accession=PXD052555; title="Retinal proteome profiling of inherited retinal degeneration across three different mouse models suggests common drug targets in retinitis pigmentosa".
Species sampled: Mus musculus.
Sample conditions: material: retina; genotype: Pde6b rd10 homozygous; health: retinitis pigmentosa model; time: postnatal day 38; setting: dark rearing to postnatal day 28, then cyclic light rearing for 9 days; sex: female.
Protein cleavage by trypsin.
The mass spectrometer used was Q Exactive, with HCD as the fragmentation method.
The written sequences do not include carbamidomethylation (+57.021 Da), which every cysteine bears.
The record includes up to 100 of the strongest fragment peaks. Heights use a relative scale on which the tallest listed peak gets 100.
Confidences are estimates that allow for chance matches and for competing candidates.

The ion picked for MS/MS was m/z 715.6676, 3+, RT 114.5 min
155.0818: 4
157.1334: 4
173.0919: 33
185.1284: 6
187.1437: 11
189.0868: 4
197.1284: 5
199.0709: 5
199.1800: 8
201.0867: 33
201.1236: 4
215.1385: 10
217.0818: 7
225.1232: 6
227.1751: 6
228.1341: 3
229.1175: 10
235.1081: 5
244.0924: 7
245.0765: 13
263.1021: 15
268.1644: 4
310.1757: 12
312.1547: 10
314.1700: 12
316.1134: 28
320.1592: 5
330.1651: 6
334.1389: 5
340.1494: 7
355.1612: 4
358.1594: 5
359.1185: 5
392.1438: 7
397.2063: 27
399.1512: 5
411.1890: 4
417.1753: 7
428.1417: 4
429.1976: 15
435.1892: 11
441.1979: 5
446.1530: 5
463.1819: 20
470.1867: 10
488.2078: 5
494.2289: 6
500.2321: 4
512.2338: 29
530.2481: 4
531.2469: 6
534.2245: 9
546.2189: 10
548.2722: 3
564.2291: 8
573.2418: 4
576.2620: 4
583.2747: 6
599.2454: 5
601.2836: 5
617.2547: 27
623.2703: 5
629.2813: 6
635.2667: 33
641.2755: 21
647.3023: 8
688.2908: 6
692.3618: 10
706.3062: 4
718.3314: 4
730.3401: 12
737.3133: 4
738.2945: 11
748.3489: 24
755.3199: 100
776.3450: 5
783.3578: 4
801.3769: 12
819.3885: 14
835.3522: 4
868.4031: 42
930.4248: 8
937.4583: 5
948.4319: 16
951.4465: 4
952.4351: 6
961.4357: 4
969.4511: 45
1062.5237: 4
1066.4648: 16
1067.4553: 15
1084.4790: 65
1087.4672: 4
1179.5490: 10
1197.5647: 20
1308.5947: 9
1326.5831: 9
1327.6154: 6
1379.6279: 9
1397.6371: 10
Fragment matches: y2 +YK 310.1757, y3 +S 397.2063, y4 +D 512.2338, y5 +E 641.2755, y6 +N 755.3199, y7 +L 868.4031, y8 +T 969.4511, y9 +D 1084.4790, y10 +L 1197.5647, y12 +AE 1397.6371, b2 +TA 173.0919, b3 +F 320.1592, b4 +D 435.1892, b5 +E 564.2291, b6 +A 635.2667, b7 +I 748.3489, b8 +A 819.3885, b9 +E 948.4319, y4-H2O 494.2289, y5-H2O 623.2703, y6-H2O 737.3133, y6-NH3 738.2945, y8-H2O 951.4465, y9-H2O 1066.4648, y9-NH3 1067.4553, y9-NH3^2 534.2245, y10-H2O 1179.5490, y11-H2O 1308.5947, y12-H2O 1379.6279, b2-H2O 155.0818, b4-H2O 417.1753, b5-H2O 546.2189, b6-H2O 617.2547, b7-H2O 730.3401, b8-H2O 801.3769, b9-H2O 930.4248, int(AI-CO) 157.1334, int(AI) 185.1284, int(TL-CO) 187.1437, int(DT-CO) 189.0868, int(TL-H2O) 197.1284, int(DT-H2O) 199.0709, int(EA) 201.0867, int(LD-CO) 201.1236, int(TL) 215.1385, int(DT) 217.0818, int(LN) 228.1341, int(LD) 229.1175, int(FD-CO) 235.1081, int(NE) 244.0924, int(DE) 245.0765, int(FD) 263.1021, int(LDT-H2O) 312.1547, int(EAI) 314.1700, int(DEA) 316.1134, int(LDT) 330.1651, int(AFD) 334.1389, int(ELD-H2O) 340.1494, int(ELD) 358.1594, int(NED) 359.1185, int(FDE) 392.1438, int(DEAI) 429.1976, int(NEDS) 446.1530, int(AFDE) 463.1819
Match: TAFDEAIAELDTLNEDSYK
Assignment confidence: firm
Error: +0.6 ppm
Matched intensity: 83%
Backbone bonds with an ion: 16 of 18
Protein: 14-3-3 protein theta (Ywhaq, P68254)
Residues: 194-212
Species: Mus musculus
Precursor neutral mass: 2143.981 Da
Stretches of unproven order: T1-A2, Y18-K19